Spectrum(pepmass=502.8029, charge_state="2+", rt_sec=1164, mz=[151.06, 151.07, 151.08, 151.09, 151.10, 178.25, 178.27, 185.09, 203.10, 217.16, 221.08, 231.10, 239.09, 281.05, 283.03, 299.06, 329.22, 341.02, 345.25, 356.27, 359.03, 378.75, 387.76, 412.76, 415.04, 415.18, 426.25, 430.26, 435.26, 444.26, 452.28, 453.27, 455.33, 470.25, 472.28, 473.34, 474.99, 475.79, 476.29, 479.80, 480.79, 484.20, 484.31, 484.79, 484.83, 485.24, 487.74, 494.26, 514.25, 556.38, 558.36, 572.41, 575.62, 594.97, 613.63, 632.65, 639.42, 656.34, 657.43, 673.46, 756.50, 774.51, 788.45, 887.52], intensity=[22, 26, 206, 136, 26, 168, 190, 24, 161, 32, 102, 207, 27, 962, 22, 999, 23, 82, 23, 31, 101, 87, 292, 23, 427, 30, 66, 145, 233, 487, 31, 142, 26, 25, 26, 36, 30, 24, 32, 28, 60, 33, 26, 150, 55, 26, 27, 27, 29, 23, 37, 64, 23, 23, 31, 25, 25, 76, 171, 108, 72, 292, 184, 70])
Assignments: 217.16 y2+, 345.25 y3+, 473.34 y4+, 572.41 y5+, 673.46 y6+, 774.51 y7+, 387.76 y7++, 452.28 y8++, 231.10 b2+, 788.45 b7+, 887.52 b8+, 444.26 b8++, 455.33 y4-H2O+, 756.50 y7-H2O+, 378.75 y7-H2O++, 415.18 b4-H2O+, 514.25 b5-H2O+, 435.26 b8-H2O++, 203.10 a2+, 329.22 int. TVK, 356.27 int. VKK, 430.26 int. TTVK
Assignment: TETTVKKVV
Confidence: 0.99
Elemental formula: C44H81N11O15
Monoisotopic mass: 1003.5914 Da
Precursor error: -0.1 ppm
Explained intensity: 36%
Source protein: Catenin delta-1 (CTNND1, O60716)
Protein positions: 137-145
Stretches of unproven order: none

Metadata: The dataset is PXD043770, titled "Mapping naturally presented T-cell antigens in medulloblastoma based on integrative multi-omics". The sample analysed here came from Homo sapiens. Immunopeptidomics atlas of medulloblastoma: HLA class I and class II peptides were immunoprecipitated from tumors of patients and sequenced by LC-MS/MS to find tumor-associated antigens, compared against a benign immunopeptidome database and integrated with transcriptomic and epigenetic data. Each tumor gives HLA class I and, for some, class II eluates, often with repeated injections. Experimental condition: material: brain tumor tissue; clinical group: medulloblastoma; extract: HLA class I immunoprecipitation (W6/32). Enzyme field: none; sample not digested. Fragmentation: CID; instrument: Orbitrap Fusion Lumos.